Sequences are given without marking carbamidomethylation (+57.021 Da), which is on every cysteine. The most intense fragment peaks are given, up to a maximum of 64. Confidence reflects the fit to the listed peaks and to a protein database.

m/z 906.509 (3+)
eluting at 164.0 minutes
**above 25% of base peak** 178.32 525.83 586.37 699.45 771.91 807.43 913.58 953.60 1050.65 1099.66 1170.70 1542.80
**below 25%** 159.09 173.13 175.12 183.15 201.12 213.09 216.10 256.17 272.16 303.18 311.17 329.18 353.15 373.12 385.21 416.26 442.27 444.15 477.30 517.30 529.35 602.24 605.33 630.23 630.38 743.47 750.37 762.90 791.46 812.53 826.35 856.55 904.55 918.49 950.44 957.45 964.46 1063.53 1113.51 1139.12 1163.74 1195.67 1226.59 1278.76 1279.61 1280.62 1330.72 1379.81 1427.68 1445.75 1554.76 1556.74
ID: LSQLYVDVKEYTDLPPLLLEQIK - 99%
Explained intensity: 34%
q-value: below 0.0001
Neutral mass: 2716.505 Da
Order taken from the database: L1-S2, V6-V8, K9-Y11, E20-K23
What each peak is: y9 = 1050.65, y9^2+ = 525.83, y8 = 953.60, b2 = 201.12, b3 = 329.18, a2 = 173.13, y8^2+ = 477.30, b3-H2O = 311.17, y5 = 630.38, y6 = 743.47, b13 = 1554.76, b4 = 442.27, b5 = 605.33, b8 = 918.49, y7 = 856.55, y10 = 1163.74, y4 = 517.30, y12 = 1379.81, y11 = 1278.76
Probably co-isolated: SLAPDCAWTLLGLIQR (2+), giving y1 = 175.12, b3 = 272.16, y2 = 303.18, y3 = 416.26, y4 = 529.35, y5 = 586.37, y6 = 699.45, y7 = 812.53, y8 = 913.58, y9 = 1099.66, y10 = 1170.70, y11 = 1330.72, y12 = 1445.75, y13 = 1542.80

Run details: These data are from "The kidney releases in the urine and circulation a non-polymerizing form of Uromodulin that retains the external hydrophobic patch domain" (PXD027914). Conditions of this sample: organism: Homo sapiens; method: Orbitrap Fusion Lumos, trypsin digest, EThcD. The protease here was trypsin. The experiment used HCD for fragmentation.